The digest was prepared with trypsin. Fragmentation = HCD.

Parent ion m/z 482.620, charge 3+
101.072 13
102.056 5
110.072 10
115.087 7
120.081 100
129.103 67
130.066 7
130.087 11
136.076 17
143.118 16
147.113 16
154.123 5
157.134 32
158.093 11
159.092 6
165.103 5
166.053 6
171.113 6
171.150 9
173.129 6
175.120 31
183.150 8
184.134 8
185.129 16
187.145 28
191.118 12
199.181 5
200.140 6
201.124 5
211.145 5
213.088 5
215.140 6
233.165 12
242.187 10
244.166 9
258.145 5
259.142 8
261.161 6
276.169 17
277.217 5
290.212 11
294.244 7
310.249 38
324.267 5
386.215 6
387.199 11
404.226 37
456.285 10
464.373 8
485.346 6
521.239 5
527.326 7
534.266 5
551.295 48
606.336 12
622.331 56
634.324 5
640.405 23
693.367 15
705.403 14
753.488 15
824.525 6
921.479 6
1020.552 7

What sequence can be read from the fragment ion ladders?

Taking the precursor at m/z 482.620 with its charge of 3+, we get a neutral mass of 1444.838 Da.

Beginning at water plus a proton (19.018), read the y ions from the C-terminus:
y1 175.120: +156.102 = R
y2 276.169: +101.049 = T
y3 404.226: +128.057 = Q
y4 551.295: +147.069 = F
y5 622.331: +71.036 = A
y6 693.367: +71.036 = A
y8 921.479: +228.112 = maybe D + L/I, or E + V, or M + P; order not shown
y9 1020.552: +99.073 = V
What is left from the last y ion to MH+: 425.29 = an unassigned stretch

Series: b; read from: N-terminus; start: a proton (1.007):
b2 185.129: +184.122 = maybe A + L/I; order not shown
b? 640.405: +455.276 = an unassigned stretch
b? 753.488: +113.083 = L/I
b? 824.525: +71.037 = A

Given the precursor mass, the b ion at 185.129 and the y ion at 1020.552 break bonds that are 241.17 apart: maybe K + L/I; order not shown
Given the precursor mass, the b ion at 640.405 and the y ion at 921.479 break bonds that are 115.03 apart: D

These steps get as far as (184.122 Da)(241.17 Da)VDLAAFQTR, leaving the gaps open. Any L could be I.

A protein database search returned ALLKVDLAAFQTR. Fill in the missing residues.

184.122: AL, 184.121 by calculation
241.17: LK, 241.179 by calculation
Whole peptide: calculated 1444.840 Da, measured 1444.838.

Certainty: firm
Peak identities: 120.08 (imm. F), 622.33 (y5), 551.30 (y4), 404.23 (y3), 157.13 (a2), 175.12 (y1), 640.41 (b6), 276.17 (y2), 185.13 (b2), 753.49 (b7), 693.37 (y6), 101.07 (imm. Q), 158.09 (y1-NH3), 387.20 (y3-NH3), 242.19 (int. LK), 456.29 (int. LKVD), 259.14 (y2-NH3), 1020.55 (y9), 921.48 (y8), 386.22 (y3-H2O), 824.53 (b8), 534.27 (y4-NH3)